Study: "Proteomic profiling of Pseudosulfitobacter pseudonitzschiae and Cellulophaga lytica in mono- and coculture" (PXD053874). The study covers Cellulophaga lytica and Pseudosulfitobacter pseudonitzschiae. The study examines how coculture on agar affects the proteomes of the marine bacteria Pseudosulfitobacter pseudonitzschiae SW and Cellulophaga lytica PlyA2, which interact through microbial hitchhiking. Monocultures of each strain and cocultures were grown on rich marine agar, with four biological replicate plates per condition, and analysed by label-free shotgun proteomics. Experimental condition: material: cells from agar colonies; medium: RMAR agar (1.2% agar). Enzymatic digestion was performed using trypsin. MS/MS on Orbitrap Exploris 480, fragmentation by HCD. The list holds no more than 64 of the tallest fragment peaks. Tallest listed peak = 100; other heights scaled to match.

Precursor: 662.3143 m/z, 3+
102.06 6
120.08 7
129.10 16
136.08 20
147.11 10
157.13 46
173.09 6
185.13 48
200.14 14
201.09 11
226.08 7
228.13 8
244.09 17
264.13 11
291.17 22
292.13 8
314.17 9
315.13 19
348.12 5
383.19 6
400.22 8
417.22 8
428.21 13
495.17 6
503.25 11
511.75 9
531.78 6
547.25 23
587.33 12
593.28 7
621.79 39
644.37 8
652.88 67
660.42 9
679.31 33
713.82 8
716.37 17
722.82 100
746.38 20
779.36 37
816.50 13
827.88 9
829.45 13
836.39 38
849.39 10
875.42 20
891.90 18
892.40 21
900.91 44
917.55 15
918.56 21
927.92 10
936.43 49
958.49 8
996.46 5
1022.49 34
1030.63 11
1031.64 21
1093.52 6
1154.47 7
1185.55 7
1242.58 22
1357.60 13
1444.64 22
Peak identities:
102.06 → immonium E
120.08 → immonium F
129.10 → y_1-H2O
136.08 → immonium Y
147.11 → y_1
157.13 → a_2
173.09 → internal AE-CO
185.13 → b_2
200.14 → internal NL-CO
201.09 → internal AE
226.08 → internal EN-H2O
228.13 → internal NL
244.09 → internal EN
291.17 → y_3
314.17 → b_3
315.13 → internal AEN
400.22 → a_4
428.21 → b_4
503.25 → y_5
511.75 → y_9 2+
593.28 → y_10 2+
621.79 → y_11 2+
679.31 → y_12 2+
713.82 → y_13-H2O 2+
722.82 → y_13 2+
746.38 → y_7
779.36 → y_14 2+
827.88 → y_15-NH3 2+
836.39 → y_15 2+
875.42 → y_8
891.90 → y_16-H2O 2+
892.40 → y_16-NH3 2+
900.91 → y_16 2+
927.92 → y_17-NH3 2+
936.43 → y_17 2+
1022.49 → y_9
1185.55 → y_10
1242.58 → y_11
1357.60 → y_12
1444.64 → y_13
Peptide: IAENLSDGYFESRPDGSK, probability 99%
Modifications: none
Calculated mass: 1983.9174 Da
Mass error: +1.8 ppm
Cleavages seen: 14 of 17
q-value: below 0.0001
Species: Cellulophaga lytica
Measured neutral mass: 1983.921 Da
Residues whose order the peaks leave open: S12-R13, P14-D15, G16-S17